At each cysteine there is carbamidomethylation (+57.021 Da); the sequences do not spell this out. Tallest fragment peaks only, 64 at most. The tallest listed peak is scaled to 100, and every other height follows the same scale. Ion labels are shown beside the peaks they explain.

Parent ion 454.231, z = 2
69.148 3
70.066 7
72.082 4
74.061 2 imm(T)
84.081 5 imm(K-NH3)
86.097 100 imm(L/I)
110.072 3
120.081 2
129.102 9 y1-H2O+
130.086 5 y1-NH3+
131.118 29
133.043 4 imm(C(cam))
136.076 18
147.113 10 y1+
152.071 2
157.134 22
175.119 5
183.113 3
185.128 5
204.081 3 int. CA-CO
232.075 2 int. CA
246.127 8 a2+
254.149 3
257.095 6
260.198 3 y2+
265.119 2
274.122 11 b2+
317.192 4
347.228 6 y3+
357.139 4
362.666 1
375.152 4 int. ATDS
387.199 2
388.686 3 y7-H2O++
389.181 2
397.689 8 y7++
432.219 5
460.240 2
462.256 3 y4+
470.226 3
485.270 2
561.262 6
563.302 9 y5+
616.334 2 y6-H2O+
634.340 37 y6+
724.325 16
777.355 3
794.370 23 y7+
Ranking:
1. LCATDSIK (0.99)
Formula: C37H66N10O14S; Monoisotopic mass: 906.4481 Da; Matched intensity: 61%; Bonds covered: 7 of 7; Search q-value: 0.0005; Stretches of unproven order: none
Likely interfering peptide: ALYEDAAR (2+), giving 175.119 = y1+, 185.128 = b2+, 317.192 = y3+, 432.219 = y4+, 561.262 = y5+, 724.325 = y6+

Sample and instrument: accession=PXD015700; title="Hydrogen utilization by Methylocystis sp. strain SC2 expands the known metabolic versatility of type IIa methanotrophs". This sample is of Methylocystis hydrogenophila origin. Experimental condition: strain: SC2; material: cells. Digest: trypsin. Source instrument: Q Exactive.